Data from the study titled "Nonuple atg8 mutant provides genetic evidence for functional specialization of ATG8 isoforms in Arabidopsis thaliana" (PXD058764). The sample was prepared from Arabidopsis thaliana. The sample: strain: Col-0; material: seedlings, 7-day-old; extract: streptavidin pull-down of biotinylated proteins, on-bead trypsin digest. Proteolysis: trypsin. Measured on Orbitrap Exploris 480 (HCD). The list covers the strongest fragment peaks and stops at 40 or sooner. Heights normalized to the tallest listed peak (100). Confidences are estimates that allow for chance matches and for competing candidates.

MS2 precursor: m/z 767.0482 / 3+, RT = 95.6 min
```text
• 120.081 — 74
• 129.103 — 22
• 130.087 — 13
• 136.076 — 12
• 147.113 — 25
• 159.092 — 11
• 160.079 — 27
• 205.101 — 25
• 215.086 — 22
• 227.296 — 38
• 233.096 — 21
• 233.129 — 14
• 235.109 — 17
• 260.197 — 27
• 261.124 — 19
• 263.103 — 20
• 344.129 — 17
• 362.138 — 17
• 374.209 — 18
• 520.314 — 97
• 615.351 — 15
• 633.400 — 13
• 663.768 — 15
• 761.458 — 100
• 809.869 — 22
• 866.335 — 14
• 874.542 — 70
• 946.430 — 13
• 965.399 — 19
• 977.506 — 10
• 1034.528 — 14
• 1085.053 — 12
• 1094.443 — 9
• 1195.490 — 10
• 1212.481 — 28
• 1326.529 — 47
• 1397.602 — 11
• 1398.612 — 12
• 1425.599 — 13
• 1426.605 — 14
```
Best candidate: MTEVN(deam)RSDYDNVIGALPYLK (medium) / MTEVNRSDYDN(deam)VIGALPYLK (very low)
Same sequence; the site is what is uncertain.
Organism: Arabidopsis thaliana
Fragment ions (first sequence):
* 129.103 = y(1)-H2O
* 130.087 = y(1)-NH3
* 136.076 = imm(Y)
* 147.113 = y(1)
* 205.101 = a(2)
* 215.086 = b(2)-H2O
* 233.096 = b(2)
* 233.129 = int PY-CO
* 260.197 = y(2)
* 261.124 = int PY
* 344.129 = b(3)-H2O
* 362.138 = b(3)
* 374.209 = int LPY
* 520.314 = y(4)
* 633.400 = y(5)
* 663.768 = b(11)++
* 761.458 = y(7)
* 874.542 = y(8)
* 1212.481 = b(10)
* 1326.529 = b(11)
* 1397.602 = a(12)
* 1398.612 = a(12) M+1
* 1425.599 = b(12)
* 1426.605 = b(12) M+1